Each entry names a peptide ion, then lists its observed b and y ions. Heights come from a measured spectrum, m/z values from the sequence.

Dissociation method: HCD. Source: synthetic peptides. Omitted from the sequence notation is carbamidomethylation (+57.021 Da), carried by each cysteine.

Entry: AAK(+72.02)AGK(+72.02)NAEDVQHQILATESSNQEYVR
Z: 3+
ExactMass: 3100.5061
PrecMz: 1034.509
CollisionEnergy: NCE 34
mz: [175.119, 343.198, 414.235, 437.251, 982.459, 1212.549, 1283.586, 1380.165, 1396.670, 1509.754]
rel: [50, 100, 15, 23, 28, 34, 49, 17, 49, 24]
ann: ["y1", "b3", "b4", "y3", "y8", "y10", "y11", "y24²⁺", "y12", "y13"]

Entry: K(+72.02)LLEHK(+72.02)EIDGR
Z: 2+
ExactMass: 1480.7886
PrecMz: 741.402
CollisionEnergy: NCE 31
mz: [175.119, 232.140, 295.151, 314.207, 347.167, 395.209, 427.292, 447.258, 460.251, 463.738, 528.259, 556.334, 584.801, 589.294, 625.835, 641.344, 789.410, 893.509, 926.469, 1022.552, 1055.512, 1135.636, 1168.596, 1250.663, 1281.680, 1307.684]
rel: [24, 100, 2, 58, 13, 1, 30, 1, 15, 21, 4, 9, 28, 13, 2, 20, 21, 14, 39, 8, 41, 11, 50, 26, 6, 1]
ann: ["y1", "y2", "y5²⁺", "b2", "y3", "y6²⁺", "b3", "b6²⁺", "y4", "y7²⁺", "y8²⁺", "b4", "y9²⁺", "y5", "b9²⁺", "y10²⁺", "y6", "b6", "y7", "b7", "y8", "b8", "y9", "b9", "y10", "b10"]

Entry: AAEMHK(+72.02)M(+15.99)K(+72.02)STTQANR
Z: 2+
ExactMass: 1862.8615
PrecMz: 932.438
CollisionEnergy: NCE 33
mz: [143.081, 175.119, 272.124, 360.199, 488.258, 540.224, 589.305, 690.353, 731.359, 740.340, 777.385, 788.361, 796.880, 887.375, 977.501, 1087.491, 1124.536, 1324.653]
rel: [32, 32, 54, 36, 22, 57, 30, 52, 74, 77, 79, 15, 33, 19, 100, 15, 17, 32]
ann: ["b2", "y1", "b3", "y3", "y4", "b5", "y5", "y6", "y11²⁺", "b6", "y7", "b13²⁺", "y12²⁺", "b7", "y8", "b8", "y9", "y10"]

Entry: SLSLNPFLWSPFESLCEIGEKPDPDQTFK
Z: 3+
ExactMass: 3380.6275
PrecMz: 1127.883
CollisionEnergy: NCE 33
mz: [147.113, 201.123, 288.155, 294.181, 395.229, 515.282, 523.287, 735.367, 832.385, 947.447, 1070.499, 1075.542, 1119.025, 1162.541, 1204.584, 1255.581, 1261.606, 1312.123, 1434.183, 1503.733, 1544.734, 1663.763]
rel: [7, 48, 27, 7, 7, 6, 10, 100, 5, 34, 6, 17, 32, 24, 5, 12, 23, 7, 13, 12, 26, 9]
ann: ["y1", "b2", "b3", "y2", "y3", "b5", "y4", "y6", "y14²⁺", "y8", "y18²⁺", "y9", "y19²⁺", "y20²⁺", "y10", "y21²⁺", "y11", "y22²⁺", "y24²⁺", "y13", "b27²⁺", "y14"]

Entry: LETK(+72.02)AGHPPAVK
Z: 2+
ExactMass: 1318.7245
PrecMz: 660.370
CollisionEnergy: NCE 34
mz: [147.113, 243.134, 246.181, 317.218, 344.182, 414.271, 488.782, 511.324, 539.306, 544.298, 603.828, 648.383, 672.356, 705.404, 776.441, 809.415, 976.557, 1074.558, 1077.605, 1173.626]
rel: [21, 27, 6, 3, 3, 14, 7, 100, 27, 2, 5, 6, 2, 21, 40, 15, 14, 5, 27, 6]
ann: ["y1", "b2", "y2", "y3", "b3", "y4", "y9²⁺", "y5", "y10²⁺", "b4", "y11²⁺", "y6", "b6", "y7", "y8", "b7", "y9", "b10", "y10", "b11"]

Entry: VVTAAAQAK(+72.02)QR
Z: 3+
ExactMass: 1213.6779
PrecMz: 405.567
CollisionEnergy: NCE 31
mz: [175.119, 199.144, 287.669, 300.192, 303.178, 371.229, 422.735, 442.266, 503.294, 508.778, 513.303, 558.312, 574.331, 641.362, 702.389, 712.399, 773.426, 844.464, 915.501]
rel: [86, 30, 9, 5, 56, 7, 3, 16, 45, 5, 13, 1, 100, 5, 21, 1, 15, 31, 4]
ann: ["y1", "b2", "y4²⁺", "b3", "y2", "b4", "y7²⁺", "b5", "y3", "y9²⁺", "b6", "y10²⁺", "y4", "b7", "y5", "b8", "y6", "y7", "y8"]

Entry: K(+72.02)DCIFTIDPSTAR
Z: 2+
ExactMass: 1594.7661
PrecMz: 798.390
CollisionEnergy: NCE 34
mz: [175.119, 246.156, 316.150, 531.289, 646.315, 675.816, 759.400, 837.381, 860.447, 1007.516, 1120.600]
rel: [12, 2, 21, 100, 12, 2, 9, 4, 22, 42, 8]
ann: ["y1", "y2", "b2", "y5", "y6", "b11²⁺", "y7", "b6", "y8", "y9", "y10"]

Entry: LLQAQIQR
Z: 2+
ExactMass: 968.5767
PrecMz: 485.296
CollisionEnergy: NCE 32
mz: [175.119, 227.175, 272.664, 303.178, 355.234, 372.212, 416.262, 426.271, 428.754, 544.320, 615.357, 667.414, 743.416, 795.472, 856.500]
rel: [40, 22, 2, 29, 10, 5, 19, 8, 6, 20, 72, 1, 100, 1, 17]
ann: ["y1", "b2", "y4²⁺", "y2", "b3", "y6²⁺", "y3", "b4", "y7²⁺", "y4", "y5", "b6", "y6", "b7", "y7"]

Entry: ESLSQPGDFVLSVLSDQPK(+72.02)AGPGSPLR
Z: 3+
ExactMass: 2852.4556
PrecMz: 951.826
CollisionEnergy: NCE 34
mz: [175.119, 217.082, 288.203, 313.685, 330.166, 385.256, 472.288, 477.772, 526.298, 529.309, 545.257, 626.362, 683.383, 754.421, 797.433, 814.358, 954.537, 961.426, 1051.589, 1060.495, 1173.579, 1179.648, 1260.611, 1294.675, 1381.707, 1494.791, 1593.859, 1680.891, 1793.976]
rel: [11, 5, 1, 1, 6, 20, 6, 1, 29, 3, 8, 21, 53, 39, 9, 3, 12, 5, 100, 7, 2, 19, 3, 14, 28, 15, 3, 5, 3]
ann: ["y1", "b2", "y2", "y6²⁺", "b3", "y3", "y4", "y9²⁺", "y10²⁺", "y5", "b5", "y6", "y7", "y8", "y15²⁺", "b8", "y9", "b9", "y10", "b10", "b11", "y11", "b12", "y12", "y13", "y14", "y15", "y16", "y17"]

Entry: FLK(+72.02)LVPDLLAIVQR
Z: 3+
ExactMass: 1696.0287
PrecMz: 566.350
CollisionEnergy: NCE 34
mz: [175.119, 402.246, 461.276, 515.330, 574.360, 586.367, 673.428, 699.451, 885.508, 998.592]
rel: [16, 33, 29, 57, 23, 100, 38, 31, 9, 12]
ann: ["y1", "y3", "b3", "y4", "b4", "y5", "b5", "y6", "b7", "b8"]

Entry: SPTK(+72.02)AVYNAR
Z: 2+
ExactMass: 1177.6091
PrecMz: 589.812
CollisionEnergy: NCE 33
mz: [175.119, 185.092, 246.156, 286.140, 360.199, 447.246, 486.256, 497.769, 502.756, 523.262, 546.296, 557.293, 622.331, 656.361, 693.368, 893.484, 994.532, 1004.505, 1091.584]
rel: [14, 17, 5, 6, 8, 5, 6, 4, 1, 34, 22, 7, 44, 2, 100, 48, 50, 3, 2]
ann: ["y1", "b2", "y2", "b3", "y3", "y7²⁺", "b4", "y8²⁺", "b9²⁺", "y4", "y9²⁺", "b5", "y5", "b6", "y6", "y7", "y8", "b9", "y9"]